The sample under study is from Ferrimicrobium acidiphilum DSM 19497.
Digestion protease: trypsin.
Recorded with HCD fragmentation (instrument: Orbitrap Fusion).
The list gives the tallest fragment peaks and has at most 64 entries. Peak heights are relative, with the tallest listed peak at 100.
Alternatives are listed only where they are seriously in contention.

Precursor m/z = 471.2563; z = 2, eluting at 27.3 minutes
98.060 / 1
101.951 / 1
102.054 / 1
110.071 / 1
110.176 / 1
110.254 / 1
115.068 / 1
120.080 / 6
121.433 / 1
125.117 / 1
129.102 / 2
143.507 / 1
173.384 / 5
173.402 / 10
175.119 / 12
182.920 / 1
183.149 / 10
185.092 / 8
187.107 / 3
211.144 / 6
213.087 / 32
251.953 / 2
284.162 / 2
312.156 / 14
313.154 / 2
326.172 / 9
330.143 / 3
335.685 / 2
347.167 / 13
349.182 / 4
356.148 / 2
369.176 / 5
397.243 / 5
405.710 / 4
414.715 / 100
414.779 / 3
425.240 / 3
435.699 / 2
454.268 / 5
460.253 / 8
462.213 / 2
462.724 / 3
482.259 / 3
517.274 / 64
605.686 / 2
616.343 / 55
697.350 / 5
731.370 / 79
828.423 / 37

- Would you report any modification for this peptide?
  Modifications to report: none.

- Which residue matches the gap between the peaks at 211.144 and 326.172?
  Between the peaks lies a gap of 115.028, matching aspartate (D), for which the residue mass is 115.027.

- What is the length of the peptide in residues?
  9 amino acid residues.

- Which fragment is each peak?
  175.119: y1 +R | 347.167: y3 +GD | 460.253: y4 +I | 517.274: y5 +G | 616.343: y6 +V | 731.370: y7 +D | 828.423: y8 +P | 414.715: y8²⁺ | 211.144: b2 +LP | 326.172: b3 +D | 425.240: b4 +V | 482.259: b5 +G | 330.143: y3-NH3 | 405.710: y8-H2O²⁺ | 183.149: a2 | 397.243: a4 | 454.268: a5 | 185.092: internal PD-CO | 213.087: internal PD | 312.156: internal PDV | 369.176: internal PDVG

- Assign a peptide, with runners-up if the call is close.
  LPDVGIGDR (almost certain)

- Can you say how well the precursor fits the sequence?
  The error is +0.3 ppm relative to the theoretical m/z of 471.2562.

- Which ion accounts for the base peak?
  The m/z 414.715 peak is y8²⁺, meaning the last 8 residues (PDVGIGDR), charge 2+.

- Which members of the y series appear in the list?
  y1, y3, y4, y5, y6, y7 and y8.

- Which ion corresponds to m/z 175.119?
  The peak at m/z 175.119 comes from y1, that is, the last residue (R), charge 1+.